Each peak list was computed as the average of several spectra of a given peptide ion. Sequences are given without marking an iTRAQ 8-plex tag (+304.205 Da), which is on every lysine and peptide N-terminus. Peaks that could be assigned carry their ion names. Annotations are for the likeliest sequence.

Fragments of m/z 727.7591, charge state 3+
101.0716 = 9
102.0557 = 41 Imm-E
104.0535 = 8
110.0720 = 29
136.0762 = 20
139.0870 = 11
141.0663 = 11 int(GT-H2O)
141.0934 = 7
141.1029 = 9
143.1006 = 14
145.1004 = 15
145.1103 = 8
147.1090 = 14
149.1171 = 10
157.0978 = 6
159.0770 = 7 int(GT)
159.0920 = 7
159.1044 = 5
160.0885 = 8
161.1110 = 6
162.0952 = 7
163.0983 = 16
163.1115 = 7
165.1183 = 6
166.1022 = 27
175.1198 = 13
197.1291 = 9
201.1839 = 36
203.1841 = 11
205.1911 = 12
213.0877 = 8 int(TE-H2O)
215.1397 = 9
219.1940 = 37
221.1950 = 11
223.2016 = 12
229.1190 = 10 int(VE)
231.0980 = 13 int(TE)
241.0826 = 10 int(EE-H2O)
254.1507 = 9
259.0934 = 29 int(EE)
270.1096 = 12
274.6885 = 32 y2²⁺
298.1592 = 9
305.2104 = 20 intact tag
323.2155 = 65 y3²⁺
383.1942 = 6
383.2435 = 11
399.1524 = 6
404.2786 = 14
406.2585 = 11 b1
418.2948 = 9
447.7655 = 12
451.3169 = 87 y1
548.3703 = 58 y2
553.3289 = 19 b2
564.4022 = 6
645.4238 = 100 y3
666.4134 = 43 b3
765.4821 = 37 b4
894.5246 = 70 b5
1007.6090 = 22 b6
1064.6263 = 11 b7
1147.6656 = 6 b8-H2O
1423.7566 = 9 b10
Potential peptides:
1. TFLVEIGTEELPPK - high
Modifications: only the fixed ones; Formula: C87[13C]14H165N21[15N]2O29; Calculated monoisotopic mass: 2180.2554 Da; Matched intensity: 59%; Source protein: Glycine--tRNA ligase beta subunit (glyS, P00961); Order taken from the database: T8-E10

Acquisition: Sample origin: Escherichia coli. How were the ions fragmented? By HCD.